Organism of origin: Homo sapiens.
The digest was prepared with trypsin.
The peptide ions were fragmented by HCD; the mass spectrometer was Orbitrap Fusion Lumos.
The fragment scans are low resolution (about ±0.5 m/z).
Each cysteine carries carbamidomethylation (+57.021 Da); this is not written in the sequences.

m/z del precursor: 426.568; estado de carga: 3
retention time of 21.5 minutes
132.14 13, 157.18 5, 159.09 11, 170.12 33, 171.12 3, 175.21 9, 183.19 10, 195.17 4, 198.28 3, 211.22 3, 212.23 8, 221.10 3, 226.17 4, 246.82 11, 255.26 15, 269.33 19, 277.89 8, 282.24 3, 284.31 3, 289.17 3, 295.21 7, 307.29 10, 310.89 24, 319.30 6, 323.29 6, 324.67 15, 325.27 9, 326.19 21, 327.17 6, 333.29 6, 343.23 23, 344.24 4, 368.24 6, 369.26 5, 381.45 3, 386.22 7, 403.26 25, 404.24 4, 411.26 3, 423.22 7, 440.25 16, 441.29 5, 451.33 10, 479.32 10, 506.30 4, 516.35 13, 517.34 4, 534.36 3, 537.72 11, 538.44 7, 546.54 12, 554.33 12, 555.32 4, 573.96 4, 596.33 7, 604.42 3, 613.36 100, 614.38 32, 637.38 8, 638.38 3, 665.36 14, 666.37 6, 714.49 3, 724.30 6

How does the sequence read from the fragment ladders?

Neutral precursor mass: 1276.682 Da, from m/z 426.568 at charge 3+.

y series from the C-terminal end, starting value H2O + H+ (19.018):
y1 175.21: +156.19 = R
y2 289.17: +113.96 = N
y3 403.26: +114.09 = N
y4 516.35: +113.09 = L/I
y5 613.36: +97.01 = P
From the last y ion to the whole peptide (MH+): 664.33 = a gap that this step does not resolve

b series, N-terminal end first, starting from the mass of a proton (1.007):
b2 343.23: +342.22 = a gap that may be R + W (this step gives no order)
b3 440.25: +97.02 = P
b5 665.36: +225.11 = a gap that may be K/Q + P (this step gives no order)

That gives [342.22]P[225.11]PLNNR; these steps do not settle the rest. L is written for L/I.

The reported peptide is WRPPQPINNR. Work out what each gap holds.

342.22: WR, 342.180 by calculation
225.11: PQ, 225.111 by calculation
Whole peptide: calculated 1276.679 Da, measured 1276.682.

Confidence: secure
Annotation: 157.18 -> y1-18; 159.09 -> W immonium; 175.21 -> y1; 269.33 -> b4^2+; 289.17 -> y2; 307.29 -> y5^2+; 325.27 -> b2-18; 326.19 -> b2-17; 333.29 -> b5^2+; 343.23 -> b2; 386.22 -> y3-17; 403.26 -> y3; 404.24 -> y3 iso1; 423.22 -> b3-17; 440.25 -> b3; 441.29 -> b3 iso1; 516.35 -> y4; 517.34 -> y4 iso1; 546.54 -> y9^2+; 613.36 -> y5; 614.38 -> y5 iso1; 665.36 -> b5; 666.37 -> b5 iso1